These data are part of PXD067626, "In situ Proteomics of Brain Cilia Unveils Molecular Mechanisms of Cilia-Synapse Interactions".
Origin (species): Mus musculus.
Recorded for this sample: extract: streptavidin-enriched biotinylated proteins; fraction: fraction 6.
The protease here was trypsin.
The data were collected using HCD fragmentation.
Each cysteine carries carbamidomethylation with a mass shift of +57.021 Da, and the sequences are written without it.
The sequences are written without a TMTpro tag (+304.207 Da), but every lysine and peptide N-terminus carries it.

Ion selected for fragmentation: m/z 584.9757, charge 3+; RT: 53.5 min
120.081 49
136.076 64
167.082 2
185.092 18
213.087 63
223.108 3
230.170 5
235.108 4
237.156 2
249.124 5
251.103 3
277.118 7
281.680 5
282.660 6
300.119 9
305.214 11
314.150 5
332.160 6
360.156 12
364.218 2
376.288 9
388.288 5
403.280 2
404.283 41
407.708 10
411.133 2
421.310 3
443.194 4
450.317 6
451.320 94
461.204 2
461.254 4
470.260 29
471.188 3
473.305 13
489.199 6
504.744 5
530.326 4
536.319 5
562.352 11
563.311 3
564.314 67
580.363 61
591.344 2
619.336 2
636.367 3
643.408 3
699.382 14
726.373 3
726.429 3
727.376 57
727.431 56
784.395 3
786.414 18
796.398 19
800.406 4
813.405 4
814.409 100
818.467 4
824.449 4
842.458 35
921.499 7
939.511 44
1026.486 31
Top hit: VCYSPDFEK
Probability correct: 0.99
Mods: only the fixed ones
Chemical formula: C67[13C]14H123N13[15N]4O23S
Calculated monoisotopic mass: 1751.9050 Da
Bonds covered: 8 of 8
Order not fixed by the main ion series: none
Labelled peaks:
| m/z | ion |
|---|---|
| 451.320 | y(1) |
| 580.363 | y(2) |
| 727.431 | y(3) |
| 364.218 | y(3)^2 |
| 842.458 | y(4) |
| 939.511 | y(5) |
| 470.260 | y(5)^2 |
| 404.283 | b(1) |
| 564.314 | b(2) |
| 727.376 | b(3) |
| 814.409 | b(4) |
| 1026.486 | b(6) |
| 562.352 | y(2)-H2O |
| 281.680 | y(2)-H2O^2 |
| 824.449 | y(4)-H2O |
| 921.499 | y(5)-H2O |
| 461.254 | y(5)-H2O^2 |
| 796.398 | b(4)-H2O |
| 376.288 | a(1) |
| 536.319 | a(2) |
| 699.382 | a(3) |
| 786.414 | a(4) |
| 167.082 | int(SP-H2O) |
| 185.092 | int(SP) |
| 213.087 | int(PD) |
| 223.108 | int(YS-CO) |
| 249.124 | int(FE-CO) |
| 251.103 | int(YS) |
| 277.118 | int(FE) |
| 300.119 | int(SPD) |
| 360.156 | int(PDF) |
| 411.133 | int(CYS) |
| 489.199 | int(PDFE) |
| 120.081 | immonium F |
| 136.076 | immonium Y |
| 305.214 | whole tag |